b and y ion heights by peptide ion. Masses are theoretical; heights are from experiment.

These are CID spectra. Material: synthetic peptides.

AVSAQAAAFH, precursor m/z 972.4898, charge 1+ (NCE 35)
(303.145 6) (y2)
(374.182 17) (y3)
(445.219 17) (y4)
(516.257 16) (y5)
(528.278 3) (b6)
(599.315 19) (b7)
(644.315 4) (y6)
(670.352 33) (b8)
(715.352 6) (y7)
(802.384 19) (y8)
(817.420 100) (b9)
(901.453 1) (y9)

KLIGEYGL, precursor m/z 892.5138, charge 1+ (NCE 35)
(352.187 9) (y3)
(355.270 14) (b3)
(412.292 7) (b4)
(481.229 2) (y4)
(538.251 5) (y5)
(541.334 57) (b5)
(651.335 30) (y6)
(704.398 100) (b6)
(761.419 45) (b7)
(764.419 22) (y7)

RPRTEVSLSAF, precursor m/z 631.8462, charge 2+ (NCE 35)
(237.123 5) (y2)
(254.161 15) (b2)
(320.680 13) (b5++)
(324.155 2) (y3)
(370.214 5) (b6++)
(410.262 4) (b3)
(413.730 15) (b7++)
(437.239 2) (y4)
(470.272 15) (b8++)
(505.269 11) (y9++)
(511.310 2) (b4)
(513.788 54) (b9++)
(524.271 3) (y5)
(549.307 70) (b10++)
(553.796 2) (y10++)
(623.340 100) (y6)
(640.353 1) (b5)
(739.421 3) (b6)
(826.453 1) (b7)
(853.430 1) (y8)
(939.537 3) (b8)
(1009.531 24) (y9)
(1026.569 1) (b9)
(1097.606 2) (b10)
(1106.584 11) (y10)

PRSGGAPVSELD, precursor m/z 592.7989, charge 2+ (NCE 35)
(247.129 11) (y2)
(254.161 2) (b2)
(312.167 3) (b7++)
(361.701 3) (b8++)
(405.217 4) (b9++)
(455.236 5) (b5)
(463.203 5) (y4)
(469.738 58) (b10++)
(526.273 100) (b6)
(623.326 1) (b7)
(659.325 15) (y6)
(722.394 31) (b8)
(809.426 4) (b9)
(931.437 2) (y10)
(938.469 27) (b10)

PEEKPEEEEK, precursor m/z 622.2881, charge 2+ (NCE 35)
(227.103 32) (b2)
(276.155 12) (y2)
(332.145 3) (y5++)
(356.145 25) (b3)
(405.198 4) (y3)
(444.719 38) (y7++)
(484.240 42) (b4)
(509.240 13) (y8++)
(534.241 20) (y4)
(549.235 16) (b9++)
(573.762 18) (y9++)
(581.293 14) (b5)
(710.336 18) (b6)
(760.336 100) (y6)
(839.378 14) (b7)
(888.431 32) (y7)
(968.421 32) (b8)
(1017.474 42) (y8)
(1097.463 18) (b9)
(1146.516 5) (y9)

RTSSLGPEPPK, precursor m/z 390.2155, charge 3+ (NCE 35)
(129.582 7) (b2++)
(147.113 2) (y1)
(171.113 1) (y3++)
(216.614 1) (b4++)
(235.634 14) (y4++)
(244.166 1) (y2)
(273.156 14) (b5++)
(284.160 100) (y5++)
(301.666 60) (b6++)
(312.671 84) (y6++)
(341.218 21) (y3)
(345.188 1) (b3)
(350.193 5) (b7++)
(369.213 20) (y7++)
(414.714 29) (b8++)
(432.220 31) (b4)
(456.245 2) (y9++)
(463.241 5) (b9++)
(470.261 6) (y4)
(506.769 2) (y10++)
(511.767 52) (b10++)
(545.304 53) (b5)
(567.314 62) (y5)
(602.326 38) (b6)
(624.335 36) (y6)

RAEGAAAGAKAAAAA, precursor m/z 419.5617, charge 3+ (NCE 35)
(161.092 4) (y2)
(232.129 3) (y3)
(278.646 1) (b6++)
(314.164 8) (b7++)
(315.682 5) (y8++)
(342.675 4) (b8++)
(351.201 4) (y9++)
(378.193 5) (b9++)
(477.759 1) (b11++)
(502.298 3) (y6)
(513.278 15) (b12++)
(548.797 32) (b13++)
(556.284 5) (b6)
(573.336 2) (y7)
(584.315 100) (b14++)
(627.321 4) (b7)
(630.357 7) (y8)
(755.379 3) (b9)

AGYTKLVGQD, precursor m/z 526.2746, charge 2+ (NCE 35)
(262.103 4) (y2)
(292.129 5) (b3)
(319.125 32) (y3)
(393.177 10) (b4)
(395.727 5) (b8++)
(418.193 14) (y4)
(459.756 39) (b9++)
(462.245 22) (y8++)
(490.756 3) (y9++)
(531.277 3) (y5)
(634.356 16) (b6)
(659.372 16) (y6)
(733.424 100) (b7)
(760.420 22) (y7)
(790.446 14) (b8)
(918.504 4) (b9)
(923.483 4) (y8)

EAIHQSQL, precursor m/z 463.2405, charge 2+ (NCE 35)
(132.102 9) (y1)
(201.087 5) (b2)
(260.160 18) (y2)
(314.171 4) (b3)
(333.664 19) (b6++)
(347.193 9) (y3)
(363.201 4) (y6++)
(397.693 100) (b7++)
(398.719 33) (y7++)
(451.230 14) (b4)
(475.251 5) (y4)
(579.289 9) (b5)
(612.310 19) (y5)
(666.321 19) (b6)
(725.394 9) (y6)
(794.379 49) (b7)
(796.431 4) (y7)

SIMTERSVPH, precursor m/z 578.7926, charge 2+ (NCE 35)
(201.123 2) (b2)
(253.130 28) (y2)
(413.214 3) (y7++)
(439.230 3) (y4)
(478.735 26) (y8++)
(501.258 4) (b9++)
(535.277 2) (y9++)
(595.331 5) (y5)
(718.355 3) (b6)
(724.374 4) (y6)
(805.387 3) (b7)
(825.421 12) (y7)
(904.456 100) (b8)
(956.462 15) (y8)
(1001.508 4) (b9)

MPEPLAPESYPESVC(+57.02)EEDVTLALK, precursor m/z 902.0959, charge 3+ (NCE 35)
(331.234 8) (y3)
(358.143 24) (b3)
(444.318 100) (y4)
(545.366 16) (y5)
(568.280 8) (b5)
(589.292 16) (y10++)
(639.317 43) (b6)
(644.434 5) (y6)
(682.342 5) (y12++)
(736.370 3) (b7)
(746.864 3) (y13++)
(759.461 14) (y7)
(795.390 59) (y14++)
(865.412 8) (b8)
(876.922 8) (y15++)
(888.504 14) (y8)
(920.438 5) (y16++)
(952.444 8) (b9)
(1017.546 16) (y9)
(1033.485 43) (y18++)
(1069.004 3) (y19++)
(1115.508 62) (b10)
(1174.072 5) (y21++)
(1177.577 54) (y10)
(1276.645 3) (y11)
(1341.603 5) (b12)
(1428.635 5) (b13)
(1527.704 11) (b14)
(1589.773 5) (y14)

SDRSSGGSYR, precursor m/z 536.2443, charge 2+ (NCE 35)
(175.119 7) (y1)
(203.066 1) (b2)
(338.182 2) (y2)
(359.167 7) (b3)
(425.214 3) (y3)
(435.215 100) (y8++)
(446.199 2) (b4)
(482.236 14) (y4)
(492.728 4) (y9++)
(626.289 13) (y6)
(647.274 4) (b7)
(713.321 22) (y7)
(734.306 8) (b8)
(869.422 5) (y8)
(897.370 10) (b9)

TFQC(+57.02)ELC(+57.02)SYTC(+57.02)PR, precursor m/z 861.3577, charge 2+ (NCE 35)
(272.172 26) (y2)
(377.182 4) (b3)
(432.202 55) (y3)
(472.192 3) (y7++)
(528.734 1) (y8++)
(533.250 56) (y4)
(537.213 6) (b4)
(593.255 2) (y9++)
(666.255 13) (b5)
(673.270 4) (y10++)
(696.313 38) (y5)
(737.300 88) (y11++)
(779.339 29) (b6)
(783.345 75) (y6)
(810.834 3) (y12++)
(939.370 21) (b7)
(943.376 100) (y7)
(1026.402 14) (b8)
(1056.460 42) (y8)
(1185.503 23) (y9)
(1189.465 17) (b9)
(1290.513 30) (b10)
(1345.533 45) (y10)
(1450.544 30) (b11)
(1473.592 5) (y11)
(1547.596 2) (b12)

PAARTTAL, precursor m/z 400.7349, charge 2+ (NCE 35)
(132.102 20) (y1)
(169.097 27) (b2)
(198.621 2) (b4++)
(203.139 18) (y2)
(240.134 5) (b3)
(249.145 4) (b5++)
(299.669 25) (b6++)
(304.187 5) (y3)
(335.188 100) (b7++)
(352.208 1) (y7++)
(396.235 3) (b4)
(497.283 6) (b5)
(561.336 9) (y5)
(598.331 29) (b6)
(632.373 98) (y6)
(669.368 75) (b7)
(703.410 60) (y7)